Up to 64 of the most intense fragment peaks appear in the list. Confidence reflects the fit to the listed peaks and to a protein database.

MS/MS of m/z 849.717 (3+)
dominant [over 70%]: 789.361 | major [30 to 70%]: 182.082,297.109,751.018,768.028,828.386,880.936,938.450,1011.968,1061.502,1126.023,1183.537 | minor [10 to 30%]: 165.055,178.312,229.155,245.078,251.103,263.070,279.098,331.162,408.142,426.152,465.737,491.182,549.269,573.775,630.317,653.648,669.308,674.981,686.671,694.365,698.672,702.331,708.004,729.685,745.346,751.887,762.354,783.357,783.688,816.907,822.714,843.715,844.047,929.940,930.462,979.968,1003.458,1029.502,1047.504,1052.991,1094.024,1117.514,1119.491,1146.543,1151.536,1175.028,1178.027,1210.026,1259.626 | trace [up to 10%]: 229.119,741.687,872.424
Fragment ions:
- y1, 182.082
- y2, 297.109
- y3, 426.152
- y20 2+, 1210.026
- b3, 331.162
- b8, 930.462
- b8 2+, 465.737
- b10, 1146.543
- b10 2+, 573.775
- b11, 1259.626
- b11 2+, 630.317
- b12 2+, 694.365
- b14 2+, 816.907
- b15 2+, 880.936
- b16 2+, 938.450
- b17 2+, 1011.968
- b18 2+, 1061.502
- b19 2+, 1126.023
- b20 2+, 1183.537
- y2-H2O, 279.098
- y3-H2O, 408.142
- y20-CH4SO 2+, 1178.027
- b15-NH3 2+, 872.424
- b16-NH3 2+, 929.940
- b17-NH3 2+, 1003.458
- b18-NH3 2+, 1052.991
- b19-NH3 2+, 1117.514
- b20-NH3 2+, 1175.028
- parent-CH4SO 3+, 828.386
- parent-H2O 3+, 843.715
- parent-NH3 3+, 844.047
- internal-LD, 229.119
- internal-ED, 245.078
- internal-DM(+15.99), 263.070
- internal-DM(+15.99)VE, 491.182
Rank 1: KSDQSRLDSELKNMQDM(+15.99)VEDY
Confidence in the match: 99%
PTMs: oxidation on M17
Calculated monoisotopic mass: 2546.1265 Da
Intensity explained: 60%
Cleavages seen: 13 of 20
Protein: Keratin, type II cytoskeletal 1 (KRT1, P04264)
Residues: 246-266
Species: Homo sapiens
Neutral mass: 2546.129 Da
Order taken from the database: S2-D3, Q4-D8, S9-E10, N13-M14

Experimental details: The sample was prepared from Homo sapiens. Sample conditions: method: Orbitrap Fusion Lumos, chymotrypsin digest, EThcD. Digestion: chymotrypsin. Tandem mass spectra were obtained by HCD.